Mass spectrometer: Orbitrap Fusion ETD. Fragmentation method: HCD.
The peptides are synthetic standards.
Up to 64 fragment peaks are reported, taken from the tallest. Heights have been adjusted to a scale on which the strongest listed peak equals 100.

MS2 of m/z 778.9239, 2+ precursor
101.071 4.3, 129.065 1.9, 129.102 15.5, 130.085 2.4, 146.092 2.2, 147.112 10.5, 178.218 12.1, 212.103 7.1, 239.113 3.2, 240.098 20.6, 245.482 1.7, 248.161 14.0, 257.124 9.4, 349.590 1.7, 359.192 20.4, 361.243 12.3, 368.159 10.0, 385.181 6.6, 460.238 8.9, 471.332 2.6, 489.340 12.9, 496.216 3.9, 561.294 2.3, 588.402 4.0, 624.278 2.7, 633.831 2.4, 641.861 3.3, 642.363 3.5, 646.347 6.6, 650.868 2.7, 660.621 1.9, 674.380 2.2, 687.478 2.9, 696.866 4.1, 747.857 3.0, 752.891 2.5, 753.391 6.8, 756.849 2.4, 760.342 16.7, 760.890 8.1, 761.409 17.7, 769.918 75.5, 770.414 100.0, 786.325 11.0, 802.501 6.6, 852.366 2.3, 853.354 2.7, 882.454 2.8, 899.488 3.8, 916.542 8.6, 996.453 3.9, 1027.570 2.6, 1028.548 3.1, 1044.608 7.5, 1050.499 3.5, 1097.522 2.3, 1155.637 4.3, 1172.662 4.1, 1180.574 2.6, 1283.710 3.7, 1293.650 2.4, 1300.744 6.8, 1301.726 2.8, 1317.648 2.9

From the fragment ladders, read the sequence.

Given a precursor m/z of 778.9239 and a charge of 2+, the neutral mass equals 1555.833 Da.

We read the y series from the C-terminus, starting from water plus a proton (19.018):
y1 147.112: +128.094 = K
y2 248.161: +101.049 = T
y3 361.243: +113.082 = L/I
y4 489.340: +128.097 = K
y5 588.402: +99.062 = V
y6 687.478: +99.076 = V
y7 802.501: +115.023 = D
y8 916.542: +114.041 = N
y9 1044.608: +128.066 = Q
y10 1172.662: +128.054 = Q
The whole peptide (MH+) lies 384.18 above the last y ion, matching an unread stretch

b series, N-terminal end first, starting from the mass of a proton (1.007):
b2 257.124: +256.117 = maybe Q + Q
b3 385.181: +128.057 = Q

Partial sequence: <gap 256.117>QQQNDVVKLTK. Each L may be isoleucine.

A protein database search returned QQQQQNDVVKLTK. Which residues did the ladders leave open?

- QQ: calculated 256.117, observed 256.117
Peptide mass: 1555.832 Da (calculated).

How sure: 0.99
Fragment ions: a1 101.07, y1-H2O 129.10, y1-NH3 130.09, y1 147.11, b2-H2O 239.11, b2-NH3 240.10, y2 248.16, b2 257.12, y3 361.24, b3-NH3 368.16, b3 385.18, y4-H2O 471.33, y4 489.34, b4-NH3 496.22, y5 588.40, b5-NH3 624.28, y11-H2O++ 641.86, y11-H2O++ isotope 642.36, b11-H2O++ 646.35, y11++ 650.87, y6 687.48, b12-H2O++ 696.87, p-H2O++ 769.92, p-NH3++ 770.41, y7 802.50, b7-H2O 852.37, b7-NH3 853.35, y8 916.54, y9-NH3 1027.57, y9 1044.61, b9-H2O 1050.50, y10-NH3 1155.64, y10 1172.66, y11-NH3 1283.71